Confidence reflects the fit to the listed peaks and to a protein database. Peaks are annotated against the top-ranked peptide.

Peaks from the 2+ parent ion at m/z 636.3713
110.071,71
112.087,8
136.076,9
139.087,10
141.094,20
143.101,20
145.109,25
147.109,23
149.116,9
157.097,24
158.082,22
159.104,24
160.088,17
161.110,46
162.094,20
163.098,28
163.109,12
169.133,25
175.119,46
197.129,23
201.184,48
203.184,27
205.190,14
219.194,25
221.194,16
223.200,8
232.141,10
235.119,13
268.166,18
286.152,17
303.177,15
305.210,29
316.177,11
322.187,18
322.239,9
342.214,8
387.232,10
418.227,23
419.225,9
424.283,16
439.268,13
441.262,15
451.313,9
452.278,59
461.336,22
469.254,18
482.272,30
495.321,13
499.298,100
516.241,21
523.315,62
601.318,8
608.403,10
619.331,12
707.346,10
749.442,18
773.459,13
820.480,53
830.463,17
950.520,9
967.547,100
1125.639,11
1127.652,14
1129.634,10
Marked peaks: 110.071 imm. H, 112.087 imm. R-NH3, 175.119 y1, 232.141 y2, 268.166 internal PVA, 286.152 y3-NH3, 303.177 y3, 305.210 whole tag, 322.187 internal AIH, 387.232 b4++, 424.283 a1, 452.278 b1, 482.272 y5-NH3, 495.321 a2, 499.298 y5, 523.315 b2, 608.403 a3, 619.331 y6-NH3, 749.442 y7, 773.459 b4, 820.480 y8
Peptide: [iTRAQ8plex]-FAIHPVAGR
Confidence in the match: very likely, 90%
Modifications: an iTRAQ 8-plex tag on the N-terminus | Formula: C52[13C]7H94N17[15N]O13 | Mass error: -13.6 ppm | Explained intensity: 43% | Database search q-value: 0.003 | Measured neutral mass: 1270.728 Da

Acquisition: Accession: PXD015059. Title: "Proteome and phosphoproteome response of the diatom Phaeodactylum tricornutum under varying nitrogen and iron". In terms of species, the sample is from Phaeodactylum tricornutum. Conditions of this sample: material: cells. Protease for the digest: trypsin. MS/MS acquired on LTQ Orbitrap Velos.